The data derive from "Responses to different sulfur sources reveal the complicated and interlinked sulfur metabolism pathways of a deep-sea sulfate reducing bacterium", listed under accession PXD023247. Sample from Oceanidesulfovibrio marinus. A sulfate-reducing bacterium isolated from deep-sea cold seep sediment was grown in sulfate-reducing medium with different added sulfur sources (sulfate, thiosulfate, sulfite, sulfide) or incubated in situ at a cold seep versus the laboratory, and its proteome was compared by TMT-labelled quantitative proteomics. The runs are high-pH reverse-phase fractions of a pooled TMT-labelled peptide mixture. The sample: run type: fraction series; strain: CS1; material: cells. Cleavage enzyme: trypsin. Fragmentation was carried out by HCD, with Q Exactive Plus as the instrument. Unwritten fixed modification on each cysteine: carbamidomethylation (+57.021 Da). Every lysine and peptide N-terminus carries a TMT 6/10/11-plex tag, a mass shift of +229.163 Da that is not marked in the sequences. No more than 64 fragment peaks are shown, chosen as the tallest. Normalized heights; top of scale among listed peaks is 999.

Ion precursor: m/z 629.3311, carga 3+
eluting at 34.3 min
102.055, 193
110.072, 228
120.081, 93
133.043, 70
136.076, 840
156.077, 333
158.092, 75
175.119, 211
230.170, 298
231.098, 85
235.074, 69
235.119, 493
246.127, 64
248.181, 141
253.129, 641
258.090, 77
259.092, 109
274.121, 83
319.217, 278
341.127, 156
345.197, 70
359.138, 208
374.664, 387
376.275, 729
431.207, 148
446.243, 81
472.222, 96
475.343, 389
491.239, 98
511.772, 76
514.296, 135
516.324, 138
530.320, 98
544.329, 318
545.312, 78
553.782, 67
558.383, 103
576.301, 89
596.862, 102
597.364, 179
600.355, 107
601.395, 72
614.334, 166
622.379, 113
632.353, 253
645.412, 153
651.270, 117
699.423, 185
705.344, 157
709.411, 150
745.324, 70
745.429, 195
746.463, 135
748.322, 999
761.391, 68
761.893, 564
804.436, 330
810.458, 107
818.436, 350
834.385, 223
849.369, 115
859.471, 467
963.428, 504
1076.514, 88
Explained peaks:
  376.275 y1
  475.343 y2
  622.379 y3
  709.411 y4
  810.458 y5
  576.301 b3
  705.344 b4
  834.385 b5
  963.428 b6
  1076.514 b7
  558.383 y3-CH4SO
  645.412 y4-CH4SO
  746.463 y5-CH4SO
  102.055 imm(E)
  230.170 cleaved tag
Top candidate: NMTEEEITSM[Oxidation]VK
Reliability: very likely
Formula: C73[13C]8H138N16[15N]2O28S2 | Monoisotopic mass: 1884.9578 Da | Error: +7.2 ppm | Backbone bonds with an ion: 9 of 11 | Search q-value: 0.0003 | From protein: Transcriptional regulator (DQK91_08620, A0A6P1ZL39) | Position in protein: 20-31 | Measured neutral mass: 1884.971 Da | Order taken from the database: N1-T3